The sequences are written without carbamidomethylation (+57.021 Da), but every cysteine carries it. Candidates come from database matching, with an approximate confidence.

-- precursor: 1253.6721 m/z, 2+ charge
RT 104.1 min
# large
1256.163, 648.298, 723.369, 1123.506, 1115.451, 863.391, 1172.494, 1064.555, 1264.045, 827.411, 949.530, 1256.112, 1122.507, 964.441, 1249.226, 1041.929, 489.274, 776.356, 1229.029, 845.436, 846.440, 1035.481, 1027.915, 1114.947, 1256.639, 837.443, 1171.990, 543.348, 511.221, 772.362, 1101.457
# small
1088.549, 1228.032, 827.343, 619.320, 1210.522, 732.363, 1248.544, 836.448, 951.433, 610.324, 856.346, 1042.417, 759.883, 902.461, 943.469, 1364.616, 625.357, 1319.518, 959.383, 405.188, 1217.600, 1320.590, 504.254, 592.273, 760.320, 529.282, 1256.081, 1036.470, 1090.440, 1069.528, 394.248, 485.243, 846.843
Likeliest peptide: EVLFLNELEEILDIIDSQVFK
Assignment confidence: 0.90
Modifications: none
Intensity explained: 15%
Cleavages seen: 6 of 20
Neutral mass: 2505.330 Da
Order not shown by the fragments: E1-F4, L5-E7, L8-L12, D16-K21
Fragment ions:
| m/z | ion |
|---|---|
| 723.37 | y6 |
| 1064.56 | y9 |
| 949.53 | y8 |
| 489.27 | b4 |
| 845.44 | b7 |
| 846.44 | b7 isotope |
| 836.45 | y7 |

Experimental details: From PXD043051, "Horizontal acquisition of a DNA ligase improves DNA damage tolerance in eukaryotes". The biological source of the sample is Adineta vaga. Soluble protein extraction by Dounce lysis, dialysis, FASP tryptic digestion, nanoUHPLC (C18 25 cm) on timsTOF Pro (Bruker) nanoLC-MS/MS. Experimental condition: material: whole animal soluble protein extract. Proteolysis was carried out with trypsin. Tandem mass spectra were obtained on timsTOF Pro.